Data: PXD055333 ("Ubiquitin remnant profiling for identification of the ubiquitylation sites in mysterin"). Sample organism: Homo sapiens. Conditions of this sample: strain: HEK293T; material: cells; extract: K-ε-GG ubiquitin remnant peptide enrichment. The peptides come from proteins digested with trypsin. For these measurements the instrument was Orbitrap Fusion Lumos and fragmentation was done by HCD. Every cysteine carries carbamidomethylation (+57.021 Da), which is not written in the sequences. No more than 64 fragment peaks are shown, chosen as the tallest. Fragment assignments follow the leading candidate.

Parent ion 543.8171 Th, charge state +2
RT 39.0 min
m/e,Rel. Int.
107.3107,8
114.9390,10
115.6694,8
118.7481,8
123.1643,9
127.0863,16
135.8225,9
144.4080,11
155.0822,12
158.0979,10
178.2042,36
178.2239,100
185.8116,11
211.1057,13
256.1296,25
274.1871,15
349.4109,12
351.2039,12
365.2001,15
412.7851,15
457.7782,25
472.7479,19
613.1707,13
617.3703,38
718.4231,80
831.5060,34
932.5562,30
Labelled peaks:
- y2 +VR, 274.1871
- y4 +TK(gg), 617.3703
- y5 +T, 718.4231
- y6 +L, 831.5060
- y7 +T, 932.5562
- b2 +GP, 155.0822
- b3 +T, 256.1296
- y7-H2O^2, 457.7782
- b4-H2O, 351.2039
- a2, 127.0863
Candidate peptides:
1. GPTLTTK(gg)VR, probability 0.99
Mods: a diglycine remnant of ubiquitin on K7 | Theoretical neutral mass: 1085.6193 Da | Mass error: +0.3 ppm | Bonds covered: 5 of 8 | Protein's organism: Homo sapiens